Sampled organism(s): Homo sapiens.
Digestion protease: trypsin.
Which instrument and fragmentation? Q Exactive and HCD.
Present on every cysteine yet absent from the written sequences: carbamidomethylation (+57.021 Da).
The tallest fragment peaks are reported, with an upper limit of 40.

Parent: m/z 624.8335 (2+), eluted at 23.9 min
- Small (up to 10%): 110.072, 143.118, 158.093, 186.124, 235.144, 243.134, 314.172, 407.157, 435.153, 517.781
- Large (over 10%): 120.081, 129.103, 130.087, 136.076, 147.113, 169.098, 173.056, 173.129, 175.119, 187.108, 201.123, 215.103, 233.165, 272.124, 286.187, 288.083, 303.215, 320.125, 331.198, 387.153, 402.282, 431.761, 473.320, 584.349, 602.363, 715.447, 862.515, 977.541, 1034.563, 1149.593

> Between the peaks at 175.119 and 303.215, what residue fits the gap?
Difference 128.096, in line with lysine (K) (residue mass 128.095).

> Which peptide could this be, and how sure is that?
VDGDFLEAVKR
Assignment confidence: very strong

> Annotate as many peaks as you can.
175.119 [y_1], 303.215 [y_2], 402.282 [y_3], 473.320 [y_4], 602.363 [y_5], 715.447 [y_6], 862.515 [y_7], 431.761 [y_7++], 977.541 [y_8], 1034.563 [y_9], 517.781 [y_9++], 1149.593 [y_10], 215.103 [b_2], 272.124 [b_3], 387.153 [b_4], 158.093 [y_1-NH3], 286.187 [y_2-NH3], 584.349 [y_5-H2O], 187.108 [a_2], 173.056 [internal DG], 243.134 [internal LE], 288.083 [internal DGD], 314.172 [internal LEA], 320.125 [internal GDF], 435.153 [internal DGDF], 120.081 [immonium F]

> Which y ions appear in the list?
y1, y2, y3, y4, y5, y6, y7, y8, y9 and y10.

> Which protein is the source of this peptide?
Inhibin beta B chain (INHBB, P09529), residues 70 to 80.